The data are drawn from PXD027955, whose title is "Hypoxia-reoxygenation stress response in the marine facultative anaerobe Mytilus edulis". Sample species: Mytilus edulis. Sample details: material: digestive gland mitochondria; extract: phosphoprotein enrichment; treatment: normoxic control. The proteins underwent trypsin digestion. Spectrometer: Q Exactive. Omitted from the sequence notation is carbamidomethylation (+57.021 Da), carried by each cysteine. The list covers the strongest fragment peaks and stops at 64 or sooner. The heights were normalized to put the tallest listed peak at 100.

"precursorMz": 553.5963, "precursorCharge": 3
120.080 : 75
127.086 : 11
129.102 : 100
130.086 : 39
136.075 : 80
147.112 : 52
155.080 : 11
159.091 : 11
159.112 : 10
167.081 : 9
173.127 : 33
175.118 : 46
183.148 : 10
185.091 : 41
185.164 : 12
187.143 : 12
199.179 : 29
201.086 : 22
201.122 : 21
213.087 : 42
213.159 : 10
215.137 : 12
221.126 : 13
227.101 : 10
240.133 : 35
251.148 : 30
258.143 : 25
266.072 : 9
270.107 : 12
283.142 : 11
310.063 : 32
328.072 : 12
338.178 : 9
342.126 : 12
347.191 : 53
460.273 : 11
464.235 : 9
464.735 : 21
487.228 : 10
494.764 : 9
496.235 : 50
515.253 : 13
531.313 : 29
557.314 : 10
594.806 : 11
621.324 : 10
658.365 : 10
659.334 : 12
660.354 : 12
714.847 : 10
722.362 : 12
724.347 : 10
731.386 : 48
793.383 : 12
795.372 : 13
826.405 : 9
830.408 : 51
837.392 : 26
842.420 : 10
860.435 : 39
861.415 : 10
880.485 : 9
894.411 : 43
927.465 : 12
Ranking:
1. DPEEAEKEAEAIAEK (near certain)
PTMs: none; Precursor error: -0.7 ppm; Matched intensity: 38%; Cleavages seen: 12 of 14; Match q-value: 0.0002; Organism: Mytilus edulis
What each peak is:
120.080 : 75 "none"
127.086 : 11 "none"
129.102 : 100 "y1-H2O"
130.086 : 39 "y1-NH3"
136.075 : 80 "none"
147.112 : 52 "y1"
155.080 : 11 "none"
159.091 : 11 "none"
159.112 : 10 "none"
167.081 : 9 "none"
173.127 : 33 "none"
175.118 : 46 "none"
183.148 : 10 "none"
185.091 : 41 "a2"
185.164 : 12 "none"
187.143 : 12 "none"
199.179 : 29 "none"
201.086 : 22 "none"
201.122 : 21 "none"
213.087 : 42 "b2"
213.159 : 10 "none"
215.137 : 12 "none"
221.126 : 13 "none"
227.101 : 10 "none"
240.133 : 35 "none"
251.148 : 30 "none"
258.143 : 25 "y2-H2O"
266.072 : 9 "none"
270.107 : 12 "none"
283.142 : 11 "none"
310.063 : 32 "none"
328.072 : 12 "none"
338.178 : 9 "none"
342.126 : 12 "b3"
347.191 : 53 "y3"
460.273 : 11 "y4"
464.235 : 9 "none"
464.735 : 21 "none"
487.228 : 10 "none"
494.764 : 9 "y9++"
496.235 : 50 "none"
515.253 : 13 "y14+++"
531.313 : 29 "y5"
557.314 : 10 "none"
594.806 : 11 "y11++"
621.324 : 10 "none"
658.365 : 10 "none"
659.334 : 12 "y12++"
660.354 : 12 "y6"
714.847 : 10 "y13-H2O++"
722.362 : 12 "none"
724.347 : 10 "none"
731.386 : 48 "y7"
793.383 : 12 "none"
795.372 : 13 "none"
826.405 : 9 "none"
830.408 : 51 "none"
837.392 : 26 "none"
842.420 : 10 "y8-H2O"
860.435 : 39 "y8"
861.415 : 10 "none"
880.485 : 9 "none"
894.411 : 43 "none"
927.465 : 12 "none"